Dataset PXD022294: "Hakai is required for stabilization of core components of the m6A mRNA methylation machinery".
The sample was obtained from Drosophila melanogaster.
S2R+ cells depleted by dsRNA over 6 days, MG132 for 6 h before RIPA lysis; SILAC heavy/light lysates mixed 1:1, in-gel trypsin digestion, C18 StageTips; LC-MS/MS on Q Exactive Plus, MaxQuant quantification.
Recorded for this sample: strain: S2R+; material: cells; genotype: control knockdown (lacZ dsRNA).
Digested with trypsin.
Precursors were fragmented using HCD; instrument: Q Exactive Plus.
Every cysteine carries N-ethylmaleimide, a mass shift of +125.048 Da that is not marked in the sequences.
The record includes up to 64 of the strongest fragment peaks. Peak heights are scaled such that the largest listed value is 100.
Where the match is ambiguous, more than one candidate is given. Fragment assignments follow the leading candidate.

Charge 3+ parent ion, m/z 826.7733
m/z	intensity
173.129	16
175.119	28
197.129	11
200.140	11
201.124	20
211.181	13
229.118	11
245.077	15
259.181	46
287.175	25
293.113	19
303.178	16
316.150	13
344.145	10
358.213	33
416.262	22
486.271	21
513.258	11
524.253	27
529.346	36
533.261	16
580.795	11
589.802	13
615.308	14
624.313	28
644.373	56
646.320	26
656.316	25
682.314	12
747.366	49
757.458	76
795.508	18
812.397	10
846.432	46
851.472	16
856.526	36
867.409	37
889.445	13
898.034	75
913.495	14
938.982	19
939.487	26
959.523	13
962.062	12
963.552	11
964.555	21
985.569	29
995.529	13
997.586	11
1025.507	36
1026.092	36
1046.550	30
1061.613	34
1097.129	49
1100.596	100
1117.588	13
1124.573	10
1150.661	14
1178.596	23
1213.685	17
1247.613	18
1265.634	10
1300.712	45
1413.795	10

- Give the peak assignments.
  175.12	y1+ +R
303.18	y2+ +Q
416.26	y3+ +L
529.35	y4+ +I
644.37	y5+ +D
757.46	y6+ +L
856.53	y7+ +V
985.57	y8+ +E
1100.60	y9+ +D
1213.69	y10+ +I
1300.71	y11+ +S
1413.80	y12+ +L
656.32	b5+
867.41	b7+ +PN
533.26	b9++ +PT
1178.60	b10+ +L
589.80	b10++
1265.63	b11+ +S
524.25	b9-H2O++
580.80	b10-H2O++
1247.61	b11-H2O+
624.31	b11-H2O++
173.13	internal LS-CO
201.12	internal LS
229.12	internal ID
245.08	internal DE
316.15	internal SID
344.15	internal DEV

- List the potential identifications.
  IYNHQPNPTLSIDEVLDILQR, almost certain, 99%